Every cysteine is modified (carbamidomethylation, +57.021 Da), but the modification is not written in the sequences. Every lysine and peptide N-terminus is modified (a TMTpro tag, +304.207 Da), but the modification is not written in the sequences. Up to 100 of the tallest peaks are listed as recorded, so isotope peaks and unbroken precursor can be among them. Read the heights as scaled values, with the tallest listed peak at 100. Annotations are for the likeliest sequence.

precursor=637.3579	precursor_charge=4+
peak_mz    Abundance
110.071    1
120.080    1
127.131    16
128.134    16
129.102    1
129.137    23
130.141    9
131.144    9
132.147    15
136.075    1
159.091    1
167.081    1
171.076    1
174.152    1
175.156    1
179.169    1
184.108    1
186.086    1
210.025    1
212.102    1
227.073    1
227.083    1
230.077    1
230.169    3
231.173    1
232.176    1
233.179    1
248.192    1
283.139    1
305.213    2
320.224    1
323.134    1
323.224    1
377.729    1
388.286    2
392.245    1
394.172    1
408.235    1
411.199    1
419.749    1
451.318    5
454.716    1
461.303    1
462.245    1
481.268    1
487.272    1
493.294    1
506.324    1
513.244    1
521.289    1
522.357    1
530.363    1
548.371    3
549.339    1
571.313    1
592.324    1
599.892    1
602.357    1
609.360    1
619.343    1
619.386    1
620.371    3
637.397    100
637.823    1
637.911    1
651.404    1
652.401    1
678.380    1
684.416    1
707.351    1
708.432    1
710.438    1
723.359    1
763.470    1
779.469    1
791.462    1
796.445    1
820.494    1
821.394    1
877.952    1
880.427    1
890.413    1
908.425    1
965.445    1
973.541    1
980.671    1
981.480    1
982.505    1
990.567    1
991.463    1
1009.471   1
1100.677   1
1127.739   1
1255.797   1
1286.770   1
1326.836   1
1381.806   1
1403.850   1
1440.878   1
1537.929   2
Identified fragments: tag reporter (129.137); tag reporter (128.134); tag reporter (127.131); tag reporter (132.147); tag reporter (131.144); tag reporter (130.141); y1 (451.318); y2 (548.371); tag ion (305.213); y9 (1537.929); y6 (1255.797); b4 (707.351); b6-H2O (890.413); PN internal (212.102); y4 (1127.739); y7 (1326.836); b2 (521.289); y3 (980.671); b5 (821.394); b7 (1009.471); b3 (592.324); y8 (1440.878); b6 (908.425); b1 (392.245); b7-H2O (991.463); GAFK internal (708.432); PNA internal (283.139); a6 (880.427); imm(F) (120.080); NA internal (186.086); PN-CO internal (184.108); a7 (981.480); a2 (493.294); y5 2+ (599.892); PNAGA internal (411.199); y2-H2O (530.363); DN internal (230.077)
Best candidate: SEADNSTPNAGAFKPK (prob. 99%)
Theoretical neutral mass: 2545.3958 Da
Precursor mass error: +2.6 ppm
Bonds covered: 15 of 15
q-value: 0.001
Precursor neutral mass: 2545.402 Da

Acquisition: Digestion enzyme: trypsin. Spectra were acquired on Orbitrap Exploris 480. Charge deconvolution was applied to those fragments whose charge was readable.